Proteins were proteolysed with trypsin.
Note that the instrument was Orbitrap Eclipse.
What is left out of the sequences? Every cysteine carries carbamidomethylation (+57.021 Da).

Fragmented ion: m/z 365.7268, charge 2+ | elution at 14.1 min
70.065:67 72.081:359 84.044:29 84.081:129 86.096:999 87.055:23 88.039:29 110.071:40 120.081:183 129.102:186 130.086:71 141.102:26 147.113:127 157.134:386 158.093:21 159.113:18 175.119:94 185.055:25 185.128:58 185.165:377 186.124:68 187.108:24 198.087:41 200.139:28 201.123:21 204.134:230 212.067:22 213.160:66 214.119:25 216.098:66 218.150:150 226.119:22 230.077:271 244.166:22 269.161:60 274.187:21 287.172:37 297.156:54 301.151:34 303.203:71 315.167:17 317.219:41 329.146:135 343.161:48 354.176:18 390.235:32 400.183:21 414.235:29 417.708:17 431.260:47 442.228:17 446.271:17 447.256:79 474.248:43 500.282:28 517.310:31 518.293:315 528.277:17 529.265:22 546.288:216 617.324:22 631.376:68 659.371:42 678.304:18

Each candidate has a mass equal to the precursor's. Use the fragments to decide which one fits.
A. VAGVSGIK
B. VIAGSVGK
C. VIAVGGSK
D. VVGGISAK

VIAGSVGK, option B. For the b and y ions, the match counts are 4 for A, 8 for B, 5 for C and 3 for D.

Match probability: 99%
Interpreted peaks: imm(V) (72.081), imm(K-NH3) (84.081), imm(L/I) (86.096), y1-H2O (129.102), y1-NH3 (130.086), y1 (147.113), int IA-CO (157.134), int IA (185.128), a2 (185.165), y2-H2O (186.124), y2-NH3 (187.108), int AGS-H2O (198.087), y2 (204.134), b2 (213.160), int AGS (216.098), int GSVG (301.151), y3 (303.203), int AGSV (315.167), y4 (390.235), y5 (447.256), y6-H2O (500.282), y6 (518.293), y7 (631.376)